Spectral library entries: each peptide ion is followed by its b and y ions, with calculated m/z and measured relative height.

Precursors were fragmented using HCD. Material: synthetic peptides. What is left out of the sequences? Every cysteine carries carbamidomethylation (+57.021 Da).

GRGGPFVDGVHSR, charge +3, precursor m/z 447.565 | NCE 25
175.12[499] "y1";
200.11[1760] "y3^2";
213.12[695] "b5^2";
214.13[55] "b2";
249.64[265] "y4^2";
262.15[1213] "y2";
278.15[3637] "y5^2";
286.65[1083] "b6^2";
328.17[707] "b4";
335.67[2152] "y6^2";
336.18[878] "b7^2";
385.20[1239] "y7^2";
393.70[557] "b8^2";
399.21[3918] "y3";
422.21[441] "b9^2";
471.74[87] "b10^2";
498.28[763] "y4";
507.26[69] "y9^2";
540.27[724] "b11^2";
555.30[3877] "y5";
564.28[210] "y11^2";
572.29[9999] "b6";
583.79[204] "b12^2";
670.33[8232] "y6";
769.40[1067] "y7";
786.39[2019] "b8";
843.41[1781] "b9";
916.46[100] "y8";
942.48[671] "b10"

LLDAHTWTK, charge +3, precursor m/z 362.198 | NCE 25
147.11[2453] "y1";
227.18[563] "b2";
248.16[1221] "y2";
336.68[3017] "y5^2";
372.20[3015] "y6^2";
429.71[7734] "y7^2";
434.24[911] "y3";
486.25[9999] "y8^2";
535.29[2409] "y4";
672.35[1114] "y5";
743.38[1169] "y6";
858.41[1182] "y7"

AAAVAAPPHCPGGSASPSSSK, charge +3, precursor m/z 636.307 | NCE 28
143.08[841] "b2";
147.11[213] "y1";
214.12[2251] "b3";
234.14[124] "y2";
313.19[1280] "b4";
384.22[679] "b5";
455.26[578] "b6";
481.23[156] "y11^2";
505.26[297] "y5";
522.26[176] "b11^2";
579.28[158] "b13^2";
592.29[123] "y6";
629.78[554] "y13^2";
663.33[153] "y7";
678.30[581] "y14^2";
726.83[9999] "y15^2";
762.35[3051] "y16^2";
797.87[3938] "y17^2";
847.40[1221] "y18^2";
882.92[512] "y19^2";
961.46[752] "y11";
1121.49[141] "y12";
1355.60[296] "y14"

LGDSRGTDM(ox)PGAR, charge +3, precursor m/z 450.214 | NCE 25
171.11[616] "b2";
175.12[129] "y1";
200.62[578] "y4^2";
265.14[20] "b5^2";
274.14[171] "y5^2";
286.14[123] "b3";
303.18[232] "y3";
331.65[28] "y6^2";
344.17[25] "b7^2";
400.23[2712] "y4";
401.69[452] "b8^2";
475.21[431] "b9^2";
488.74[168] "y9^2";
529.27[23] "b5";
532.25[2001] "y10^2";
547.27[459] "y5";
589.76[3117] "y11^2";
618.28[9999] "y12^2";
662.29[28] "y6";
687.34[110] "b7";
802.37[449] "b8";
820.36[64] "y8";
949.40[221] "b9"

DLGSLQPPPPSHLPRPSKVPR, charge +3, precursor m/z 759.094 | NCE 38
175.12[3235] "y1";
186.12[322] "y3^2";
229.12[3227] "b2";
272.17[1376] "y2";
286.14[2383] "b3";
373.17[2230] "b4";
486.26[310] "b5";
683.42[676] "y6";
685.90[1651] "y12^2";
734.43[4812] "y13^2";
782.96[6171] "y14^2";
831.48[9999] "y15^2";
1467.85[878] "y13"

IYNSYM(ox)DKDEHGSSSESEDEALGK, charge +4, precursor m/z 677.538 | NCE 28
147.11[547] "y1";
204.13[2656] "y2";
277.15[3171] "b2";
316.67[346] "y6^2";
317.22[1272] "y3";
388.26[1883] "y4";
391.20[716] "b3";
424.70[868] "y8^2";
517.30[1730] "y5";
620.58[320] "b16^3";
632.33[5424] "y6";
638.26[421] "b10^2";
648.28[208] "y13^2";
649.60[446] "b17^3";
706.79[271] "b11^2";
716.81[289] "y14^2";
730.95[290] "b19^3";
735.30[499] "b12^2";
743.97[557] "y20^3";
761.37[2082] "y7";
772.99[1534] "y21^3";
778.82[484] "b13^2";
781.33[648] "y15^2";
811.00[9999] "y22^3";
838.85[300] "y16^2";
848.40[3520] "y8";
854.35[383] "b23^3";
865.35[9296] "y23^3";
865.85[618] "b15^2";
902.90[404] "y17^2";
930.37[3166] "b16^2";
960.41[442] "y18^2";
973.89[1318] "b17^2";
977.44[438] "y9";
1038.41[500] "b18^2";
1064.47[462] "y10";
1095.92[518] "b19^2";
1115.46[391] "y20^2";
1151.51[390] "y11";
1158.97[330] "y21^2";
1195.96[309] "b21^2";
1295.56[384] "y13"

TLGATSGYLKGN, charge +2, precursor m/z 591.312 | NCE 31
133.06[1545] "y1";
190.08[294] "y2";
215.14[5283] "b2";
272.16[3957] "b3";
318.18[3789] "y3";
343.20[1130] "b4";
431.26[2093] "y4";
444.25[257] "b5";
588.30[222] "b7";
594.32[953] "y5";
651.35[2854] "y6";
738.38[3711] "y7";
839.43[3896] "y8";
910.46[1263] "y9";
967.48[9999] "y10"

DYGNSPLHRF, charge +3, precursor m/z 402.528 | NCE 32
166.09[4892] "y1";
230.13[683] "y3^2";
322.19[3257] "y2";
335.20[6459] "y5^2";
378.71[1514] "y6^2";
459.25[9774] "y3";
464.24[1030] "y8^2";
572.33[5161] "y4";
669.38[9999] "y5";
756.42[2746] "y6"

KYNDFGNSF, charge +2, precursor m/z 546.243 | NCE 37
166.09[9999] "y1";
253.12[4091] "y2";
292.17[602] "b2";
521.24[3752] "b4";
668.30[942] "b5";
725.33[1822] "b6";
839.37[1701] "b7";
926.40[368] "b8"

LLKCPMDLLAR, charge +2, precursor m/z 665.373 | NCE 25
175.12[382] "y1";
227.18[963] "b2";
246.16[248] "y2";
355.27[970] "b3";
359.24[202] "y3";
472.32[909] "y4";
488.24[884] "y8^2";
515.30[5361] "b4";
552.29[9999] "y9^2";
587.35[228] "y5";
608.83[1647] "y10^2";
718.39[133] "y6";
815.44[9237] "y7";
858.42[531] "b7";
971.51[120] "b8";
975.48[7709] "y8";
1103.57[1833] "y9";
1155.63[143] "b10"

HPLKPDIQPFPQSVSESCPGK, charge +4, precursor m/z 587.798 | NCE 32
147.11[2436] "y1";
204.13[725] "y2";
235.12[2456] "b2";
301.19[6908] "y3";
348.20[2978] "b3";
382.67[399] "y7^2";
401.23[614] "b7^2";
461.22[1007] "y4";
465.26[3610] "b8^2";
495.93[457] "b13^3";
513.79[1776] "b9^2";
548.25[2978] "y5";
635.85[398] "b11^2";
677.29[1715] "y6";
688.38[380] "b6";
699.88[984] "b12^2";
743.40[1301] "b13^2";
764.32[9999] "y7";
801.46[740] "b7";
863.39[1266] "y8";
929.52[1128] "b8";
944.48[990] "b17^2";
950.42[2710] "y9";
1173.64[994] "b10";
1175.54[277] "y11"

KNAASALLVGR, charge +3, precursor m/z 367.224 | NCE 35
166.11[168] "y3^2";
175.12[3855] "y1";
222.65[226] "y4^2";
232.14[3906] "y2";
243.15[505] "b2";
314.18[1693] "b3";
331.21[9999] "y3";
385.22[554] "b4";
444.29[8339] "y4";
472.25[873] "b5";
543.29[3059] "b6";
557.38[1094] "y5";
656.37[1282] "b7";
715.45[74] "y7";
769.46[151] "b8"

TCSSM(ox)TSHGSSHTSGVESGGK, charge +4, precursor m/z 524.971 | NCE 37
147.11[2251] "y1";
204.13[2438] "y2";
261.16[3508] "y3";
262.09[3918] "b2";
348.19[7197] "y4";
477.23[2634] "y5";
479.73[1138] "y10^2";
576.30[1052] "y6";
595.28[1947] "y13^2";
612.60[1941] "y19^3";
633.32[5922] "y7";
663.81[3271] "y14^2";
707.32[2215] "y15^2";
720.35[9999] "y8";
757.85[1067] "y16^2";
821.40[6074] "y9";
874.88[721] "y18^2";
1189.54[890] "y13"

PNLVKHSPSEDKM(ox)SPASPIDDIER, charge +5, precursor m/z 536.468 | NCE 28
175.12[598] "y1";
209.13[117] "y3^2";
212.10[492] "b2";
266.64[157] "y4^2";
304.16[1474] "y2";
324.15[296] "y5^2";
325.19[250] "b3";
345.21[98] "b6^2";
388.72[384] "b7^2";
417.25[1693] "y3";
424.26[160] "b4";
429.22[2068] "y7^2";
437.25[70] "b8^2";
472.74[174] "y8^2";
522.92[578] "b14^3";
532.27[2680] "y4";
545.29[180] "b10^2";
552.35[66] "b5";
555.28[188] "b15^3";
578.95[1943] "b16^3";
600.30[55] "y11^2";
607.96[8920] "b17^3";
640.32[870] "b18^3";
647.30[9999] "y5";
666.85[98] "b12^2";
678.01[134] "b19^3";
716.35[222] "b20^3";
740.37[96] "b13^2";
754.70[253] "b21^3";
760.38[845] "y6";
776.44[177] "b7";
783.88[201] "b14^2";
857.44[333] "y7";
867.93[113] "b16^2";
911.44[276] "b17^2"